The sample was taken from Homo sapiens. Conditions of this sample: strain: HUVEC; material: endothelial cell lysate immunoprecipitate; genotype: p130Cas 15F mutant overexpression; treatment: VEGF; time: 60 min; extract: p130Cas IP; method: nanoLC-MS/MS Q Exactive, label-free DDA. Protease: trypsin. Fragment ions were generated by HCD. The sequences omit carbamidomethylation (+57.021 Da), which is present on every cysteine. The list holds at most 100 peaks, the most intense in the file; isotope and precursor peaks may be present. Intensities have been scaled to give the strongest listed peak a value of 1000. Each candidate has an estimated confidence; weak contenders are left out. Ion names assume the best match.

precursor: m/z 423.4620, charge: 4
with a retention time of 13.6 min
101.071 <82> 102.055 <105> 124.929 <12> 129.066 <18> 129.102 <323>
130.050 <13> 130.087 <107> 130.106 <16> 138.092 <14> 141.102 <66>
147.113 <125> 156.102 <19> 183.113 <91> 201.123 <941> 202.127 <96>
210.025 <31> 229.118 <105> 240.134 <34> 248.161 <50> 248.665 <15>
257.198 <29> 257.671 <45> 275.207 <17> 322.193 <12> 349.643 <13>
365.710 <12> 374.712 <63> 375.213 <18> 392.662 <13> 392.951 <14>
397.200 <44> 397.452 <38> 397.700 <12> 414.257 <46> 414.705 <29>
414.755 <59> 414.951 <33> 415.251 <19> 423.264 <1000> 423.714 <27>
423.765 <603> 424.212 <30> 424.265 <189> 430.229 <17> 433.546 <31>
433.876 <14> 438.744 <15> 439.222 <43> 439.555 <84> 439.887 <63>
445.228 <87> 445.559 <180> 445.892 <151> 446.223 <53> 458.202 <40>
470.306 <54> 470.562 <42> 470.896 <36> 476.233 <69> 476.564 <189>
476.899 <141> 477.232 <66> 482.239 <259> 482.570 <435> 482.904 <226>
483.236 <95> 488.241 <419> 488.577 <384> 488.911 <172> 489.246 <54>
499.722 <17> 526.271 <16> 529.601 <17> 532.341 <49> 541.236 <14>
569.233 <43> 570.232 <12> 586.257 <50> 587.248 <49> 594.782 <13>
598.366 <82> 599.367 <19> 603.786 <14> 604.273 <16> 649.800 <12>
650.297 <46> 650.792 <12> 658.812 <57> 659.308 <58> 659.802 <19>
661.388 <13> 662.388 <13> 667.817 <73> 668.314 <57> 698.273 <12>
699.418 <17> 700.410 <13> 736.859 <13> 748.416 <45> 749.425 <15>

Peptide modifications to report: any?
Yes: deamidation on Q3.

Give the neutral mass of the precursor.
M = (m/z − 1.00728) × 4 = 1689.819 Da.

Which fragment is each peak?
- 201.123: a2
- 488.241: y12+++
- 488.577: y12+++ isotope
- 129.102: y1-H2O
- 488.911: y12+++ 2nd isotope
- 147.113: y1
- 130.087: y1-NH3
- 102.055: imm E
- 229.118: b2
- 202.127: a2 isotope
- 445.228: y11+++
- 101.071: imm Q
- 374.712: y6++
- 489.246: y12+++ 3rd isotope
- 532.341: y4
- 257.671: y4-H2O++
- 748.416: y6
- 458.202: internal-Q[Deamidated]GRD
- 257.198: y2-H2O
- 375.213: y6++ isotope
- 275.207: y2
- 430.229: y7-NH3++
- 130.106: y1-H2O isotope
- 749.425: y6 isotope
- 438.744: y7++
- 661.388: y5
- 365.710: y6-H2O++
- 322.193: y5-H2O++

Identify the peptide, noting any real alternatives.
DLQ[Deamidated]GRDEQSEEKKK (probable); or DLQGRDEQ[Deamidated]SEEKKK (unlikely)

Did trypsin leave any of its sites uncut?
3, on the C-terminal side of R5, K12 and K13.

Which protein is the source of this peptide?
Myosin-9 (MYH9, P35579), residues 1572 to 1585.

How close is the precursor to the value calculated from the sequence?
The error is +1.1 ppm, given a calculated m/z of 423.4615.